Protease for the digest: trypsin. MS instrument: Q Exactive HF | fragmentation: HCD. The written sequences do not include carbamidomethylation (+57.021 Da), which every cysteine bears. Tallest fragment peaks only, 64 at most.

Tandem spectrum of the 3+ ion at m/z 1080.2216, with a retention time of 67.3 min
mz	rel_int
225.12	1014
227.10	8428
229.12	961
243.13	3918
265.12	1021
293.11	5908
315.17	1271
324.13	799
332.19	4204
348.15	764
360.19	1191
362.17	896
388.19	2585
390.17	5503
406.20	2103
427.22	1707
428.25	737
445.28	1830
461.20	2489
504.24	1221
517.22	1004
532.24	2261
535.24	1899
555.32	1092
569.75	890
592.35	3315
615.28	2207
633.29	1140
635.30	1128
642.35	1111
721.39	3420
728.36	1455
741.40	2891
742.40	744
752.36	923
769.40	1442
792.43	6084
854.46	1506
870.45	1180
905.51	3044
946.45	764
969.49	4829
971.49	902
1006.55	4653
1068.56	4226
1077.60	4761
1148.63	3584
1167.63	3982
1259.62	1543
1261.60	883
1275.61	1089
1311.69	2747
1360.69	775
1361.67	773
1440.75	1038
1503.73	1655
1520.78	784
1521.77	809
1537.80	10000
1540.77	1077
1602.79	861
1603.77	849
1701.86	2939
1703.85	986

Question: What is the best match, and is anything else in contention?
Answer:
* ELYEPSLEKGEIDVVPEYAATLAEFLNAK | confident

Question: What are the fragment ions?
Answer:
225.12,b2-18
227.10,int EP
229.12,int ID
243.13,b2
265.12,int YE-28
293.11,int YE
315.17,y3-17
332.19,y3
348.15,int AEF
388.19,b3-18
390.17,int YEP
406.20,b3
427.22,int EPSL
428.25,y4-17
445.28,y4
504.24,int EFLN
517.22,b4-18
532.24,int PEYAA
535.24,b4
555.32,int PSLEK
592.35,y5
633.29,int PEYAAT
721.39,y6
752.36,b13^2
769.40,y14^2
792.43,y7
905.51,y8
1006.55,y9
1077.60,y10
1148.63,y11
1259.62,b23^2
1275.61,b11
1311.69,y12
1440.75,y13
1503.73,b13
1520.78,y14-17
1537.80,y14
1602.79,b14
1701.86,b15

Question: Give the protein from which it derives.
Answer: ABC transporter substrate-binding protein (OGH68_20480, A0ABY6IBM7), residues 85 to 113.

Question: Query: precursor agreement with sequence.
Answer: Calculation gives m/z 1080.2184, hence an error of +3.0 ppm.